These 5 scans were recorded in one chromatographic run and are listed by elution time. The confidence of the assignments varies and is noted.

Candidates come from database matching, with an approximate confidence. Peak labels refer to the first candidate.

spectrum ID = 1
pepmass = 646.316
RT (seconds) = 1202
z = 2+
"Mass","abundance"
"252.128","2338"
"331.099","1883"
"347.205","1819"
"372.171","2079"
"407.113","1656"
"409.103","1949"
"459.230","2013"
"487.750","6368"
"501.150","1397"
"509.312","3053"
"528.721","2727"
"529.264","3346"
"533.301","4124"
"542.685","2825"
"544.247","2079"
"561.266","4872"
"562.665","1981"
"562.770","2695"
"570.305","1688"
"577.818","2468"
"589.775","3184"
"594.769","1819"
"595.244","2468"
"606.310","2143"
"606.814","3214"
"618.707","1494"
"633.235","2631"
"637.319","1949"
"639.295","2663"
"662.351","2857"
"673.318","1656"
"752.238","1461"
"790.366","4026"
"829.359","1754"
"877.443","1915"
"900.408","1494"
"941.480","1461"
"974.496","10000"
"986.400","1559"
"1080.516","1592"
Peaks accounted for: 347.205 y(3) | 533.301 y(5) | 662.351 y(6) | 877.443 y(8) | 974.496 y(9) | 487.750 y(9)++ | 561.266 y(10)++ | 589.775 y(11)++ | 637.319 precursor-H2O++
Interpretation: IGM(ox)PNTESVATR, strong, 90%

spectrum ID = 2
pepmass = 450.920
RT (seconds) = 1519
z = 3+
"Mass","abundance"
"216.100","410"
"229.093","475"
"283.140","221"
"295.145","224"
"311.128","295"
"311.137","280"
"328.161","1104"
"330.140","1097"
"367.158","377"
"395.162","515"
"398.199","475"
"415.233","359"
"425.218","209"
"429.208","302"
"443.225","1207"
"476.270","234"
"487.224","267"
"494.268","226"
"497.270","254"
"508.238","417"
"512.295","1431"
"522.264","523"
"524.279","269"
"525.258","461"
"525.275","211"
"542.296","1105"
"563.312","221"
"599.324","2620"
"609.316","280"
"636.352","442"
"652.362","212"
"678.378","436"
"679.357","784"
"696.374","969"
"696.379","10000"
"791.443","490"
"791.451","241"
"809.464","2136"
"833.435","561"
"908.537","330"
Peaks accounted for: 512.295 y(4) | 599.324 y(5) | 696.379 y(6) | 809.464 y(7) | 908.537 y(8) | 443.225 b(4) | 542.296 b(5) | 679.357 y(6)-NH3 | 791.451 y(7)-H2O | 425.218 b(4)-H2O | 524.279 b(5)-H2O | 415.233 a(4) | 216.100 int. TN | 229.093 int. NN | 328.161 int. NNV | 330.140 int. TNN | 429.208 int. TNNV
Interpretation: LTNNVLPSTVHR, strong, 90%

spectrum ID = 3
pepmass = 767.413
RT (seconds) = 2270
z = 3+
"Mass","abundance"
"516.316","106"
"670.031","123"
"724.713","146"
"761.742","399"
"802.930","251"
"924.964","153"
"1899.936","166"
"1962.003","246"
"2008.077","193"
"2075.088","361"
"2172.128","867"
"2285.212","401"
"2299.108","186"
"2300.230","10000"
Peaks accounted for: 516.316 y(4) | 802.930 y(13)++ | 924.964 y(15)++ | 1962.003 y(16) | 2075.088 y(17) | 2172.128 y(18) | 724.713 y(18)+++ | 761.742 precursor-NH3+++ | 2300.230 precursor
Interpretation: KPILEDQDRNPLTYTDLIR, strong, 90%

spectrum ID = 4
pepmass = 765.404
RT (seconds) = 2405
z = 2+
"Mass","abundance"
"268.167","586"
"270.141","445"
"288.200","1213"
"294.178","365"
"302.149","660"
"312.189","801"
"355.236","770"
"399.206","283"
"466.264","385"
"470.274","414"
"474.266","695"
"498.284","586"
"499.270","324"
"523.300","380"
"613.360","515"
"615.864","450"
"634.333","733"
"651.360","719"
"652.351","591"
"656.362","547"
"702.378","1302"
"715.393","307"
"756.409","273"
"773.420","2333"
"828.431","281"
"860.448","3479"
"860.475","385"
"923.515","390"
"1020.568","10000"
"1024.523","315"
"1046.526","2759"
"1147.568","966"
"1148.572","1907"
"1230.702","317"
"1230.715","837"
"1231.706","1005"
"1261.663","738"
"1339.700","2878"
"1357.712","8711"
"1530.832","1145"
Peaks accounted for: 288.200 y(2) | 474.266 y(4) | 702.378 y(6) | 773.420 y(7) | 860.448 y(8) | 1046.526 y(9) | 1147.568 y(10) | 1357.712 y(12) | 270.141 b(3) | 828.431 b(8) | 1339.700 y(12)-H2O | 466.264 b(5)-H2O | 652.351 b(6)-H2O | 756.409 precursor-H2O++ | 312.189 int. PLT
Interpretation: TAPLTWSAEVADLR, very strong, 99%

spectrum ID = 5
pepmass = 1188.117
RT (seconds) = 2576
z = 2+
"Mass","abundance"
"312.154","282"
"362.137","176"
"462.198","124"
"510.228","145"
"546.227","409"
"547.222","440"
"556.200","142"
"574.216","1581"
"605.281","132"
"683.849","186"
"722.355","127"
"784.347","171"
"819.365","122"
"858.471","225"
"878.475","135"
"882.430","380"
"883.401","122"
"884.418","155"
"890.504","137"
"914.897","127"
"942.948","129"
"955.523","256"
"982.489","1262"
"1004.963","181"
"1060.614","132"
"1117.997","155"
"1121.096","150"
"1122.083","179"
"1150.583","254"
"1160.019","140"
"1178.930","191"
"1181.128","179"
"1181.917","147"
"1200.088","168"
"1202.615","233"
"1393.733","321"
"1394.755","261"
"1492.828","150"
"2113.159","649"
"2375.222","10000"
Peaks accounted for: 1393.733 y(13) | 2113.159 y(20) | 574.216 b(5) | 784.347 b(7) | 982.489 b(9) | 556.200 b(5)-H2O | 2375.222 precursor | 312.154 int. PDV
Interpretation: M(ox)DPDVPLVVPEVNPEAVNSLPK, very weak, 30% or M(ox)DPDVPLVVPEVNPEAVNSIPK, very weak, 30% or anything else, weak, 40%
The I/L forms fit the peaks equally well.

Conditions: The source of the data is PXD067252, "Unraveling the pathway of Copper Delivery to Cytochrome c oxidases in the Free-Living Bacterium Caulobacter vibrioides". Taxon: Caulobacter vibrioides NA1000. Sample conditions: strain: NA1000; material: whole cells. The proteins underwent trypsin digestion. Spectra were acquired on timsTOF Pro.